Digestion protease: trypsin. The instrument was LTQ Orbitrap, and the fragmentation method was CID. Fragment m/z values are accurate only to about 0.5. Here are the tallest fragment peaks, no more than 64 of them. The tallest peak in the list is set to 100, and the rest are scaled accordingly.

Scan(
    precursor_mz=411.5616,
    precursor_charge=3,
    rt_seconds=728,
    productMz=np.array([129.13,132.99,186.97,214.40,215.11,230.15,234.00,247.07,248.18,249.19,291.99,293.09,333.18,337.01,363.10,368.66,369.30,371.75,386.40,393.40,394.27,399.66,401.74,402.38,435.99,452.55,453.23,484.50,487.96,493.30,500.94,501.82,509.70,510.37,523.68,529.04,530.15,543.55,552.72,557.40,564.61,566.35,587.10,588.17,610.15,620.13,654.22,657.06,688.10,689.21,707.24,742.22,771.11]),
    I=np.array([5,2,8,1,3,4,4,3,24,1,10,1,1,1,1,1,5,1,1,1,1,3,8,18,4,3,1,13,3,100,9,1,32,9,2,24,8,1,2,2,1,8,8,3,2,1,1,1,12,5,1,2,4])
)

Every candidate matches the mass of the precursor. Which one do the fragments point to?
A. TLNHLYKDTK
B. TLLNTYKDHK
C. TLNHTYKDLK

(A)

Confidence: almost certain, 99%
Peak assignments: y2 248.18; y8 2+ 509.70; y9 2+ 566.35; b2 215.11; b7 2+ 435.99; b8 2+ 493.30; y1-H2O 129.13; y2-H2O 230.15; y8-H2O 2+ 500.94; b8-H2O 2+ 484.50; a2 186.97